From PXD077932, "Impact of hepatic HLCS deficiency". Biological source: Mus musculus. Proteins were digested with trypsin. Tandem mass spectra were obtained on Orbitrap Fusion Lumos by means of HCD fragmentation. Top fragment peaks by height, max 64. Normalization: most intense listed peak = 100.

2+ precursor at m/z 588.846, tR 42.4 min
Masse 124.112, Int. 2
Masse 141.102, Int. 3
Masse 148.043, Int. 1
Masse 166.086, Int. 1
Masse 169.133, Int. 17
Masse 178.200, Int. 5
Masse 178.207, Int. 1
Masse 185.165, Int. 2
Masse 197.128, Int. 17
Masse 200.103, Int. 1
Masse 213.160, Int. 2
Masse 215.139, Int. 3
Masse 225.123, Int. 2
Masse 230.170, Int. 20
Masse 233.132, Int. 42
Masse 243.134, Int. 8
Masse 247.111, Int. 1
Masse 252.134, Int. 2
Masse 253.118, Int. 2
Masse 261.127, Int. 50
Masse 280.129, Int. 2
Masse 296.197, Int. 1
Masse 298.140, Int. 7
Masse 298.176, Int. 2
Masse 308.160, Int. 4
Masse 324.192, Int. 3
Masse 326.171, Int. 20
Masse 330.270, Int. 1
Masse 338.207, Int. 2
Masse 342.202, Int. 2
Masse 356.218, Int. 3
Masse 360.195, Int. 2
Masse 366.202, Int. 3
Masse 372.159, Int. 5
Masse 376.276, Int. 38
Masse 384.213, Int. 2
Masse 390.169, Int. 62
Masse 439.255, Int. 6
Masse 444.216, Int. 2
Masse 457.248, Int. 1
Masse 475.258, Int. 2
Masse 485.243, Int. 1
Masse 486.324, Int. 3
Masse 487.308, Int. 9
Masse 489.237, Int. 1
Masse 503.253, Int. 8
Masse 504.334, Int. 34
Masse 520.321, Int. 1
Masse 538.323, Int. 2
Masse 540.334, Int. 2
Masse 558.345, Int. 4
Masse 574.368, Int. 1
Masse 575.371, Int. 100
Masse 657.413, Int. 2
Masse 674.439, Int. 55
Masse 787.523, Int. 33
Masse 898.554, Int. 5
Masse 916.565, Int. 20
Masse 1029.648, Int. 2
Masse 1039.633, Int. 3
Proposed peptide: M[Oxidation]LELVAQK[TMT6plex] (very high, 99%)
Modifications: oxidation on M1 and a TMT 6/10/11-plex tag on K8; Chemical formula: C49[13C]4H94N11[15N]O15S; Matched intensity: 89%; Measured neutral mass: 1175.677 Da; Order not fixed by the main ion series: none
Fragment assignments:
Masse 124.112, Int. 2 ?
Masse 141.102, Int. 3 ?
Masse 148.043, Int. 1 ?
Masse 166.086, Int. 1 ?
Masse 169.133, Int. 17 ?
Masse 178.200, Int. 5 ?
Masse 178.207, Int. 1 ?
Masse 185.165, Int. 2 internal LV-28
Masse 197.128, Int. 17 b2-64
Masse 200.103, Int. 1 internal AQ
Masse 213.160, Int. 2 internal LV
Masse 215.139, Int. 3 internal LE-28
Masse 225.123, Int. 2 internal LE-18
Masse 230.170, Int. 20 whole tag
Masse 233.132, Int. 42 a2
Masse 243.134, Int. 8 internal LE
Masse 247.111, Int. 1 ?
Masse 252.134, Int. 2 ?
Masse 253.118, Int. 2 ?
Masse 261.127, Int. 50 b2
Masse 280.129, Int. 2 ?
Masse 296.197, Int. 1 ?
Masse 298.140, Int. 7 ?
Masse 298.176, Int. 2 ?
Masse 308.160, Int. 4 ?
Masse 324.192, Int. 3 internal ELV-18
Masse 326.171, Int. 20 b3-64
Masse 330.270, Int. 1 ?
Masse 338.207, Int. 2 internal LEL-18
Masse 342.202, Int. 2 internal ELV
Masse 356.218, Int. 3 internal LEL
Masse 360.195, Int. 2 ?
Masse 366.202, Int. 3 ?
Masse 372.159, Int. 5 b3-18
Masse 376.276, Int. 38 y1
Masse 384.213, Int. 2 ?
Masse 390.169, Int. 62 b3
Masse 439.255, Int. 6 b4-64
Masse 444.216, Int. 2 ?
Masse 457.248, Int. 1 ?
Masse 475.258, Int. 2 a4
Masse 485.243, Int. 1 b4-18
Masse 486.324, Int. 3 y2-18
Masse 487.308, Int. 9 y2-17
Masse 489.237, Int. 1 ?
Masse 503.253, Int. 8 b4
Masse 504.334, Int. 34 y2
Masse 520.321, Int. 1 ?
Masse 538.323, Int. 2 b5-64
Masse 540.334, Int. 2 ?
Masse 558.345, Int. 4 y3-17
Masse 574.368, Int. 1 ?
Masse 575.371, Int. 100 y3
Masse 657.413, Int. 2 y4-17
Masse 674.439, Int. 55 y4
Masse 787.523, Int. 33 y5
Masse 898.554, Int. 5 y6-18
Masse 916.565, Int. 20 y6
Masse 1029.648, Int. 2 y7
Masse 1039.633, Int. 3 ?